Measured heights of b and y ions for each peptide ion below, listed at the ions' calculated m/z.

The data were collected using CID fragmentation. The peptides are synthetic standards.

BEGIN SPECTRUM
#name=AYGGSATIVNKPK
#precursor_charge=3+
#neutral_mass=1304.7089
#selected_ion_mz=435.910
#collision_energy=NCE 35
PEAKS
235.108: 8 (b2+)
507.801: 1 (y10++)
536.311: 100 (y11++)
617.843: 9 (y12++)
END SPECTRUM

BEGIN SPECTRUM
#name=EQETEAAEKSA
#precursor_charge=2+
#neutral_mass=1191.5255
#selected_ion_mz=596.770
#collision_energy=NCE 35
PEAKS
177.087: 5 (y2+)
258.108: 5 (b2+)
305.182: 24 (y3+)
387.151: 2 (b3+)
434.225: 33 (y4+)
468.219: 3 (y9++)
488.199: 4 (b4+)
505.262: 33 (y5+)
508.730: 15 (b9++)
532.249: 3 (y10++)
552.246: 100 (b10++)
576.299: 33 (y6+)
617.241: 2 (b5+)
688.278: 5 (b6+)
705.341: 16 (y7+)
759.316: 6 (b7+)
806.389: 19 (y8+)
888.358: 11 (b8+)
935.432: 13 (y9+)
1016.453: 11 (b9+)
END SPECTRUM

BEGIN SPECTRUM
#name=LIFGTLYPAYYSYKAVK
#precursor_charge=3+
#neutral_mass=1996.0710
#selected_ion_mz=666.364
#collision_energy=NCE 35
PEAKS
227.175: 9 (b2+)
374.244: 1 (b3+)
595.316: 3 (y10++)
645.397: 2 (b6+)
676.848: 5 (y11++)
733.390: 4 (y12++)
783.914: 6 (y13++)
812.424: 11 (y14++)
885.959: 100 (y15++)
942.501: 3 (y16++)
1189.625: 2 (y10+)
END SPECTRUM

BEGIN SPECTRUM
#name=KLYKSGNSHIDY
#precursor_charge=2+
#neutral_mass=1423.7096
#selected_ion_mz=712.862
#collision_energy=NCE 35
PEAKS
242.186: 2 (b2+)
297.108: 2 (y2+)
374.667: 2 (y6++)
405.250: 2 (b3+)
410.192: 2 (y3+)
508.270: 8 (b9++)
510.741: 3 (y9++)
533.345: 8 (b4+)
547.251: 8 (y4+)
564.812: 58 (b10++)
592.273: 1 (y10++)
622.325: 100 (b11++)
634.283: 3 (y5+)
648.815: 25 (y11++)
677.398: 5 (b6+)
791.441: 2 (b7+)
805.348: 3 (y7+)
878.473: 6 (b8+)
892.380: 13 (y8+)
1015.532: 8 (b9+)
1020.474: 5 (y9+)
1183.538: 11 (y10+)
1296.622: 4 (y11+)
END SPECTRUM

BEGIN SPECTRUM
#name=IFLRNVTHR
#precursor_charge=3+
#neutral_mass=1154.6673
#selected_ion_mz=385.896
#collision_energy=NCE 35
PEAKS
175.119: 2 (y1+)
261.160: 8 (b2+)
312.178: 4 (y2+)
372.232: 2 (b6++)
374.244: 1 (b3+)
391.723: 2 (y6++)
413.226: 9 (y3+)
422.756: 1 (b7++)
448.265: 100 (y7++)
512.294: 1 (y4+)
521.799: 69 (y8++)
END SPECTRUM

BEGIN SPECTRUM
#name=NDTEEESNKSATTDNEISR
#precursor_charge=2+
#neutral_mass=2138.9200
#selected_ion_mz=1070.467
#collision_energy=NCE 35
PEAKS
375.235: 6 (y3+)
460.167: 2 (b4+)
504.278: 4 (y4+)
589.210: 5 (b5+)
618.321: 68 (y5+)
653.773: 1 (b12++)
711.845: 3 (y13++)
718.253: 7 (b6+)
733.348: 15 (y6+)
776.366: 7 (y14++)
805.285: 4 (b7+)
818.832: 2 (b15++)
834.395: 25 (y7+)
840.887: 20 (y15++)
883.353: 2 (b16++)
905.409: 7 (y16++)
919.328: 5 (b8+)
935.443: 41 (y8+)
955.932: 100 (y17++)
1006.480: 55 (y9+)
1013.446: 6 (y18++)
1047.422: 9 (b9+)
1093.512: 99 (y10+)
1134.455: 13 (b10+)
1205.492: 11 (b11+)
1221.607: 27 (y11+)
1306.539: 5 (b12+)
1335.650: 17 (y12+)
1407.587: 3 (b13+)
1422.682: 36 (y13+)
1522.614: 34 (b14+)
1551.724: 12 (y14+)
1680.767: 4 (y15+)
1765.699: 3 (b16+)
1878.784: 3 (b17+)
1965.816: 2 (b18+)
END SPECTRUM